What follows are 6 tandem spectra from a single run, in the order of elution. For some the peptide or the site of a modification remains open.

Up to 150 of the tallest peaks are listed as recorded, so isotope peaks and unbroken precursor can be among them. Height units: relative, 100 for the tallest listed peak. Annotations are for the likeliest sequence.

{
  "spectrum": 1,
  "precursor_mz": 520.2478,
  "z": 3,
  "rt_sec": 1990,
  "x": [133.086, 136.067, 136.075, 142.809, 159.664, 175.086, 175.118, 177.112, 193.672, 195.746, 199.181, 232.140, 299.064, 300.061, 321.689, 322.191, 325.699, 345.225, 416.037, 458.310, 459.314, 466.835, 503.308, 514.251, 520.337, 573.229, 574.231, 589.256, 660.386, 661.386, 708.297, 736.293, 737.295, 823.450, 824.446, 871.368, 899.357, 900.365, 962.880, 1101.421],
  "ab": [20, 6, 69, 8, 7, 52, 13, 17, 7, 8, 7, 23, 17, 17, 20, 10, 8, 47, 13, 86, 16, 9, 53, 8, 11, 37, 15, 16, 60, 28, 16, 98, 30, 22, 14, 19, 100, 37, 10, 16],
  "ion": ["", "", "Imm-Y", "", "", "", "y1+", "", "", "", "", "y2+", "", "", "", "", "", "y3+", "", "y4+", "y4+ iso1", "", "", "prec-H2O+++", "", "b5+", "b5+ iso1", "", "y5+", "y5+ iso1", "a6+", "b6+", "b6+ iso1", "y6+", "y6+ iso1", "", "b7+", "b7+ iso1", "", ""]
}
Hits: {"RDEDGYYW[Oxidation]LLGR": 0.90}
Formula: C70H99N19O22
From protein: Acetate--CoA ligase (acsA2, A0A0D8FRT3)
Taxon: Ferrimicrobium acidiphilum

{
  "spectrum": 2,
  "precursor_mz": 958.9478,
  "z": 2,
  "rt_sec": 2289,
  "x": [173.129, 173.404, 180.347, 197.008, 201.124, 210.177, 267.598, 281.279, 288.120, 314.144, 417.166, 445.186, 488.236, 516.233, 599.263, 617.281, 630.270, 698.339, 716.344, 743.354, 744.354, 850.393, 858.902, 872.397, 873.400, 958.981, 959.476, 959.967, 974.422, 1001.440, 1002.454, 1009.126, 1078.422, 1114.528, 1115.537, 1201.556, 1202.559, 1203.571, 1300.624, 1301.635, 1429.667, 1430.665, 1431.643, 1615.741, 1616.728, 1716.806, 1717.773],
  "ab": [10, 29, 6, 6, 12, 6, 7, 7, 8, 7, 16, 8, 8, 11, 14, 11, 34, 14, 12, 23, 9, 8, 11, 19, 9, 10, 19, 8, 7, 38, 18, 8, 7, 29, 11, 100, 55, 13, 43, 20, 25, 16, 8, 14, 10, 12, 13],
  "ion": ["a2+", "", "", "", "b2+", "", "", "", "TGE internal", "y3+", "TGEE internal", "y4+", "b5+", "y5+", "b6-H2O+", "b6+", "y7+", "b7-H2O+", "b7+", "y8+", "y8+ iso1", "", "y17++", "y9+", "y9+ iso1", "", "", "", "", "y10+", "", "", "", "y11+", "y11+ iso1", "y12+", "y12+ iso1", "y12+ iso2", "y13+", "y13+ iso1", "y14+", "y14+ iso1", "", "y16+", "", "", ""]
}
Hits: {"TVTGEEVSLEELGGAMSHA": 0.99}
Formula: C79H129N21O32S
From protein: Putative propionyl-CoA carboxylase beta chain 5 (accD52, A0A0D8FUH9)
Taxon: Ferrimicrobium acidiphilum

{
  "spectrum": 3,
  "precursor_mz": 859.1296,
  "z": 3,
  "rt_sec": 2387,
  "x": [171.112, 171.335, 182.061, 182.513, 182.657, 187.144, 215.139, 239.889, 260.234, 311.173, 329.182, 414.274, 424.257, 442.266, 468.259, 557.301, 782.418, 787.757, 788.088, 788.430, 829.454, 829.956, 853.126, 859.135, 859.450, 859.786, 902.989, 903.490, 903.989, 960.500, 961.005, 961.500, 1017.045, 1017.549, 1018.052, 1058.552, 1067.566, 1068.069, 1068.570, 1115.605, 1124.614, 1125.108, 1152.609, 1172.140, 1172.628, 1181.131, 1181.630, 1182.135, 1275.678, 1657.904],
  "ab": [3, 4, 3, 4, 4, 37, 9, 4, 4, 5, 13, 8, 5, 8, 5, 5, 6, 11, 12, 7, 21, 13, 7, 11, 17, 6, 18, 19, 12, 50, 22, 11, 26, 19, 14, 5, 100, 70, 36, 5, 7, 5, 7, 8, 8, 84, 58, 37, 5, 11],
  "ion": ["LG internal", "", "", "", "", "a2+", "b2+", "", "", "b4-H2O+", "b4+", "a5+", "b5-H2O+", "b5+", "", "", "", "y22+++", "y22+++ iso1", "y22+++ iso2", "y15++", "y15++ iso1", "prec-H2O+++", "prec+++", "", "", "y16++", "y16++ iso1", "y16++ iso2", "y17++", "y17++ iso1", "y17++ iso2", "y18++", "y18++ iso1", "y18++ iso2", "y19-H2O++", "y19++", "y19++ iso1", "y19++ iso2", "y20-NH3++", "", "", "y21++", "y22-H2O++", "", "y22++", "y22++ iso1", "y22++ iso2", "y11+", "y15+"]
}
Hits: {"TLGGITIDFPTALKDHYSGLNITK": 0.90}
Formula: C117H187N29O36
From protein: Putative transcriptional regulator YvhJ (yvhJ, A0A0D8FXJ1)
Taxon: Ferrimicrobium acidiphilum

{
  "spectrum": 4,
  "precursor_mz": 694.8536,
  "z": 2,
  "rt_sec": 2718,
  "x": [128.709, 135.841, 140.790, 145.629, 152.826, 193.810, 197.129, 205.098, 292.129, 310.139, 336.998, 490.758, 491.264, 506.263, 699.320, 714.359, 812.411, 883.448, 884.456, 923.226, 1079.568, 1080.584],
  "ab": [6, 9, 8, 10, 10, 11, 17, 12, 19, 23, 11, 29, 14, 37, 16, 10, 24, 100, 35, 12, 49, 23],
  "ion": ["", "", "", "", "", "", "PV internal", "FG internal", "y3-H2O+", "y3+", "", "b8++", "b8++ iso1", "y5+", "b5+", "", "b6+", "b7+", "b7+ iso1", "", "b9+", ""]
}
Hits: {"FLHDWLAPVFGS": 0.90}
Formula: C69H93N15O16
From protein: NADH-quinone oxidoreductase subunit L (nuoL, A0A0D8FYQ5)
Taxon: Ferrimicrobium acidiphilum

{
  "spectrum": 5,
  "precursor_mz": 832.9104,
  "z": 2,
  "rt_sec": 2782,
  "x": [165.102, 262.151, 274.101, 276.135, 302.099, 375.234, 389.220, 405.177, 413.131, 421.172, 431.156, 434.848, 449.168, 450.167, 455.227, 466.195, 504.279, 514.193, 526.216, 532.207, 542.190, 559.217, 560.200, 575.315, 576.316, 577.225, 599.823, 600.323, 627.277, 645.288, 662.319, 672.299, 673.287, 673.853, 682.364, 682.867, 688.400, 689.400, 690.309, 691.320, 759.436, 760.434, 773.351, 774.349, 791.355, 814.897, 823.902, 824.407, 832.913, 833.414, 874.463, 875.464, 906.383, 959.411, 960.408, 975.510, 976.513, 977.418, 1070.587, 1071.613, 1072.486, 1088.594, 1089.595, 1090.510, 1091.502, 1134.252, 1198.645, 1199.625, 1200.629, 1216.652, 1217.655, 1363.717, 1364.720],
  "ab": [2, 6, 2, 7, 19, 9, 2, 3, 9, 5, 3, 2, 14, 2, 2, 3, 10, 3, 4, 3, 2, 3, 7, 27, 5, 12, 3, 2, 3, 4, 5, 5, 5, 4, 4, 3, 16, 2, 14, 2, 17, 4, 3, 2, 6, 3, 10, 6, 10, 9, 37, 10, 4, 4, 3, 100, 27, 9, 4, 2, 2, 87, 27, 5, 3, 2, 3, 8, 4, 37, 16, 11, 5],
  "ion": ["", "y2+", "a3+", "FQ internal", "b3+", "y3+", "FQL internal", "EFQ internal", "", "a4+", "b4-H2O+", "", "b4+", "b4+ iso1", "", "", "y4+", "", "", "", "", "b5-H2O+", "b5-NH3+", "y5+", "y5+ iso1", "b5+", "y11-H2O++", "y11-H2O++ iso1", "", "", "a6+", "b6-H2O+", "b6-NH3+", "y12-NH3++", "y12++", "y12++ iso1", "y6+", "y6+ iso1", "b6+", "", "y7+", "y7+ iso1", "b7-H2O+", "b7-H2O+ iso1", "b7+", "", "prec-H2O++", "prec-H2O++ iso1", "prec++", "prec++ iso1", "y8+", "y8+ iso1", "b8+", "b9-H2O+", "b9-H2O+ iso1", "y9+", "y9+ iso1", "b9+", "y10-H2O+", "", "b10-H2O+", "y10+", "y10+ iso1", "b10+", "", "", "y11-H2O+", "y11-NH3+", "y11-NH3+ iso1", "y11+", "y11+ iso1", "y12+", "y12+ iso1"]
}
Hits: {"N[Deamidated]GEFQLTDAIAELSR": 0.99}
Formula: C71H113N19O27
From protein: UTP--glucose-1-phosphate uridylyltransferase (gtaB, A0A0D8FWZ8)
Taxon: Ferrimicrobium acidiphilum

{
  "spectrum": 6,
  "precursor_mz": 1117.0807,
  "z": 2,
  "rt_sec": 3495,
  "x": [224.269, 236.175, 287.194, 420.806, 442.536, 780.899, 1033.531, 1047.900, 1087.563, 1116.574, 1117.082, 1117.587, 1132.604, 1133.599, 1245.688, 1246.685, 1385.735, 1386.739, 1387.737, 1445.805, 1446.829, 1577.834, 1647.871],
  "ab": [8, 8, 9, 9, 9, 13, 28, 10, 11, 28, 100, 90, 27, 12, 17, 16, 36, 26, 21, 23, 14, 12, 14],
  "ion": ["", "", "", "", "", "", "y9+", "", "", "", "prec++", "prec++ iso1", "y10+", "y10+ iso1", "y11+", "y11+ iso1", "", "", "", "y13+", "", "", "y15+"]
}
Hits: {"GLSEAQAMSLIVN[Deamidated]GFIEPVTR": 0.65}

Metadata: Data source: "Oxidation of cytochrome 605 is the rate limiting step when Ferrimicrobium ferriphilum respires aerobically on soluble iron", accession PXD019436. Source organism: Ferrimicrobium acidiphilum DSM 19497. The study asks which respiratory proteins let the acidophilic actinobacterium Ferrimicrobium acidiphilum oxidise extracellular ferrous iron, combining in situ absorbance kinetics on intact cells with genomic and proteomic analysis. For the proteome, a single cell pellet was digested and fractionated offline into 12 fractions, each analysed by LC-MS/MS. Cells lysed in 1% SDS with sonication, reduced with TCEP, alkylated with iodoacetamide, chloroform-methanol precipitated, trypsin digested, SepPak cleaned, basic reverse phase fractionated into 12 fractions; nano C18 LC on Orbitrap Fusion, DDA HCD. The sample: strain: DSM 19497; material: cells. The digesting enzyme was trypsin. Tandem mass spectra were obtained on Orbitrap Fusion by means of HCD fragmentation.